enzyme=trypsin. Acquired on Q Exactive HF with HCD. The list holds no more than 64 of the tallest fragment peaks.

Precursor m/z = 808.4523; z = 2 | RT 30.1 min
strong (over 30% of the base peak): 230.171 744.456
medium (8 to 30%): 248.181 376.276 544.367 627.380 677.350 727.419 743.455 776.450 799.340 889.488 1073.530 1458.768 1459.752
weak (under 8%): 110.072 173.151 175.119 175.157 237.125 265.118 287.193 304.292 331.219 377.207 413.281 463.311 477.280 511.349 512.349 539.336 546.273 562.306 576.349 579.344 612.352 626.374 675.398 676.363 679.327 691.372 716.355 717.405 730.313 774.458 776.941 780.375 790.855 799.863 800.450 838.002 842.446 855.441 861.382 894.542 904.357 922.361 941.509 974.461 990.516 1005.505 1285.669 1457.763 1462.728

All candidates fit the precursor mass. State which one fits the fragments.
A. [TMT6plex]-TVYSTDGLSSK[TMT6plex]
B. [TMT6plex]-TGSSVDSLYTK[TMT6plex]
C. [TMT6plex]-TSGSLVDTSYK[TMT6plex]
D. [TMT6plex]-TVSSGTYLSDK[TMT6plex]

C

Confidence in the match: confident
Annotated peaks: intact tag 230.171, y1 376.276, y4 727.419, b7 889.488, y5 842.446, b1 331.219, b6 774.458, y3 626.374, y6 941.509, y2 539.336, b4 562.306, y10 1285.669, b5 675.398, b8 990.516